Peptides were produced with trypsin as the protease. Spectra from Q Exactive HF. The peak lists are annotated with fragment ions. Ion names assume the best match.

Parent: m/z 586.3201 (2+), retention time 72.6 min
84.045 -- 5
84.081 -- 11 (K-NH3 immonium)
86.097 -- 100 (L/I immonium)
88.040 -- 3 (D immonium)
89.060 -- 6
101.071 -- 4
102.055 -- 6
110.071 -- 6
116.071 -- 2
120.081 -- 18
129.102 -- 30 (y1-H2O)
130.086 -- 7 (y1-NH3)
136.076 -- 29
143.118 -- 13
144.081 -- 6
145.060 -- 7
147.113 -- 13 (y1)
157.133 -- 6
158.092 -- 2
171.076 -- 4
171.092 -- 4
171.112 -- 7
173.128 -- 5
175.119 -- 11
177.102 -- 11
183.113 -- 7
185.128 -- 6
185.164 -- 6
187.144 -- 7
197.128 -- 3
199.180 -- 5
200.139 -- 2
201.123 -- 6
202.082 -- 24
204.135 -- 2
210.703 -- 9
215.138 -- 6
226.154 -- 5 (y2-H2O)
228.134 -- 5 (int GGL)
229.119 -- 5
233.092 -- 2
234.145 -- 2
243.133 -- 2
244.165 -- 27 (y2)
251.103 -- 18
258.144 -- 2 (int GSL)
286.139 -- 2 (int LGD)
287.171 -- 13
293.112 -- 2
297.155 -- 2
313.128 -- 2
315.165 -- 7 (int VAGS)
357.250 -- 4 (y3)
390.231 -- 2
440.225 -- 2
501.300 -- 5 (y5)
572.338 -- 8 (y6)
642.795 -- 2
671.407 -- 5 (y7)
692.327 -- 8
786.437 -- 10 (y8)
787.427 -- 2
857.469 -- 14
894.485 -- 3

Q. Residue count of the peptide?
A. 13 residues long.

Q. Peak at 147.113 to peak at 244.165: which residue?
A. The spacing comes out at 97.052. That corresponds to proline (P), residue mass 97.053.

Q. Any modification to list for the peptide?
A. Negative.

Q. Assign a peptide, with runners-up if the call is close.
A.
* TGGLGDVAGSLPK [99%]

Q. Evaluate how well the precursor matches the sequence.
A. m/z (calc) = 586.3195; error = +1.0 ppm.

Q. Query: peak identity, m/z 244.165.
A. The ion observed at m/z 244.165 is y2. It represents the last 2 residues (PK), charge 1+.